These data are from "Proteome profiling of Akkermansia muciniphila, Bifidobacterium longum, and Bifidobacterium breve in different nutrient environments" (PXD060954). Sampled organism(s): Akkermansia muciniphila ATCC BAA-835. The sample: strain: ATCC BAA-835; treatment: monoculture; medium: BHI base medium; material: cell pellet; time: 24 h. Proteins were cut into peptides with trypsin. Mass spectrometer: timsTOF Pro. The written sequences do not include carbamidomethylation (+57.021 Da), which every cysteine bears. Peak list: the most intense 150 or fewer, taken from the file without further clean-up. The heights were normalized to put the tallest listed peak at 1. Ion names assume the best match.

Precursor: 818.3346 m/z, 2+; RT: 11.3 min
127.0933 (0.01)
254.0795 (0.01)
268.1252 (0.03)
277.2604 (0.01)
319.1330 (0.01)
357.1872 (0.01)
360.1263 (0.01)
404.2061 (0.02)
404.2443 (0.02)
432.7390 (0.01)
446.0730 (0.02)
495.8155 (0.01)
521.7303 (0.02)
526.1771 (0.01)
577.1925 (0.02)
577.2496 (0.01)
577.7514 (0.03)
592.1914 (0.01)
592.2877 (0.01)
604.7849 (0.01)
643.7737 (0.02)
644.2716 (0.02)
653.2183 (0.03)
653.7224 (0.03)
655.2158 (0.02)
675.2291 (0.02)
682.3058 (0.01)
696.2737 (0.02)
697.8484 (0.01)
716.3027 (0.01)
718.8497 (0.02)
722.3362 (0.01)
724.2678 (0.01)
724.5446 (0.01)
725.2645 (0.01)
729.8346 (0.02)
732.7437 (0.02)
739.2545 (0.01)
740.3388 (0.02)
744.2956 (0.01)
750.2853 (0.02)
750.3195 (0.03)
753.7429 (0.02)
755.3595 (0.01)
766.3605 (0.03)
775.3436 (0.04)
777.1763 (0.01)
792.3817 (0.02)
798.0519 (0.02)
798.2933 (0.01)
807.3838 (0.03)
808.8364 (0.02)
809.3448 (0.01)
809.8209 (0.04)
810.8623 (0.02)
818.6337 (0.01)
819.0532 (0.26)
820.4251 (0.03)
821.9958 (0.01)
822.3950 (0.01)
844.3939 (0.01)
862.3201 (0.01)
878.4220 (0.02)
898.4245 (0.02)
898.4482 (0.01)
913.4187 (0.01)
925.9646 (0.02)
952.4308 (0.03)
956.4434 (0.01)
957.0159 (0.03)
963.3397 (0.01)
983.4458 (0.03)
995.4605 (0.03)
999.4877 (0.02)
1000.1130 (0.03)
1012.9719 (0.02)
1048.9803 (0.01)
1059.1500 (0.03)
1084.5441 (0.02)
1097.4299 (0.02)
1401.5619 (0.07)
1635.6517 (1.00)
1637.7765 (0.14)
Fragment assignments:
643.7737,y11^2
644.2716,y11^2+i
653.2183,b6
724.2678,b7
725.2645,b7+i
775.3436,y6
809.8209,p-17^2
983.4458,y8
1401.5619,y12
Possible peptides:
- FSN[+0.9840]GMDAHGEWNNR 0.60
Observed mass: 1634.655 Da